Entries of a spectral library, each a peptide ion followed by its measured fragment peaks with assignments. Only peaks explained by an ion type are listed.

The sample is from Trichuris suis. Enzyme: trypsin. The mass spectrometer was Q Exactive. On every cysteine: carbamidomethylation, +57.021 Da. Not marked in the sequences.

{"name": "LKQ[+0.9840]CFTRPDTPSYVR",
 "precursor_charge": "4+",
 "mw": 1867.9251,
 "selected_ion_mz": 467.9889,
 "peaks": [[136.076,343,"imm. Y"],[157.097,69,"internal-PS-CO"],[158.092,60,"y1-NH3"],[175.119,571,"y1"],[185.093,46,"internal-PS"],[213.089,42,"internal-PD"],[223.108,62,"internal-SY-CO"],[242.187,181,"b2"],[251.102,80,"internal-SY"],[257.160,191,"y2-NH3"],[268.131,37,"internal-TPS-H2O"],[274.186,285,"y2"],[286.139,85,"internal-TPS"],[311.172,210,"y5^2"],[369.188,41,"internal-RPD"],[371.231,76,"b3"],[437.252,547,"y3"],[470.234,122,"internal-TRPD"],[506.267,70,"y4-H2O"],[524.283,1000,"y4"],[565.269,59,"b9-H2O^2"],[574.284,278,"b9^2"],[587.303,46,"y10-H2O^2"],[596.315,53,"y10^2"],[615.802,112,"b10-H2O^2"],[621.338,356,"y5"],[624.803,105,"b10^2"],[661.338,112,"y11-NH3^2"],[669.842,69,"y11^2"],[740.847,80,"y12-H2O^2"],[805.375,100,"y13-H2O^2"],[934.470,48,"y8"]]}
Certainty: 99%

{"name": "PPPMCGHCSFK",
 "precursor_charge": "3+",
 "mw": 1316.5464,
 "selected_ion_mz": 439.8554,
 "peaks": [[104.053,127,"imm. M"],[110.072,1000,"imm. H"],[120.081,466,"imm. F"],[129.102,943,"y1-H2O"],[130.086,399,"y1-NH3"],[133.043,138,"imm. C(cam)"],[147.113,379,"y1"],[167.118,51,"a2"],[195.114,66,"b2"],[375.153,59,"y9^3"],[407.505,68,"y10^3"],[513.700,48,"y8^2"],[541.244,83,"y4"],[562.228,259,"y9^2"],[610.755,68,"y10^2"],[680.266,50,"internal-PPMCGH"],[735.327,81,"y6"],[895.355,164,"y7"],[1026.393,91,"y8"],[1123.458,43,"y9"]]}
Certainty: 99%

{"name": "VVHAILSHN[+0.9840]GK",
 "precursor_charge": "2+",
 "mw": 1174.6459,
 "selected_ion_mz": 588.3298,
 "peaks": [[84.081,285,"imm. K-NH3"],[86.097,70,"imm. L/I"],[101.107,19,"imm. K"],[110.072,1000,"imm. H"],[129.102,286,"y1-H2O"],[130.086,103,"y1-NH3"],[147.113,154,"y1"],[171.149,155,"a2"],[181.109,59,"internal-HA-CO"],[183.113,28,"internal-LS-H2O"],[186.124,29,"y2-H2O"],[199.144,35,"b2"],[201.124,48,"internal-LS"],[204.134,174,"y2"],[209.104,239,"internal-HA"],[209.139,21,"internal-VH-CO"],[225.099,25,"internal-SH"],[237.134,59,"internal-VH"],[253.094,50,"internal-HN[+0.9840]"],[308.170,36,"internal-VHA"],[318.192,52,"b3-H2O"],[319.162,105,"y3"],[322.187,58,"internal-HAI"],[336.203,286,"b3"],[340.126,36,"internal-SHN[+0.9840]"],[379.246,27,"a4"],[407.240,100,"b4"],[435.273,22,"internal-HAIL"],[438.210,27,"y4-H2O"],[453.209,31,"internal-LSHN[+0.9840]"],[456.225,63,"y4"],[480.257,93,"y9-H2O^2"],[486.769,18,"b9^2"],[489.262,441,"y9^2"],[520.328,49,"b5"],[525.245,25,"y5-H2O"],[538.796,47,"y10^2"],[543.253,119,"y5"],[633.410,21,"b6"],[638.327,29,"y6-H2O"],[656.336,135,"y6"],[720.444,18,"b7"],[751.410,33,"y7-H2O"],[769.420,208,"y7"],[822.445,47,"y8-H2O"],[840.458,310,"y8"],[959.499,15,"y9-H2O"],[977.515,113,"y9"]]}
Certainty: 99%

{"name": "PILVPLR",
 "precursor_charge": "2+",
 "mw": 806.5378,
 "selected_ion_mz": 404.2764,
 "peaks": [[70.066,1000,"imm. P"],[72.081,77,"imm. V"],[86.097,311,"imm. L/I"],[112.087,12,"imm. R-NH3"],[158.093,16,"y1-NH3"],[169.134,30,"internal-VP-CO"],[175.119,167,"y1"],[183.149,738,"a2"],[197.129,90,"internal-VP"],[199.181,12,"internal-IL-CO"],[211.144,281,"b2"],[227.176,19,"internal-IL"],[271.175,17,"y2-NH3"],[288.202,27,"y2"],[310.212,71,"internal-LVP"],[324.228,56,"b3"],[368.229,139,"y3-NH3"],[385.256,148,"y3"],[395.300,12,"a4"],[423.295,14,"b4"],[484.324,110,"y4"],[520.351,13,"b5"],[597.408,296,"y5"],[710.493,61,"y6"]]}
Certainty: 99%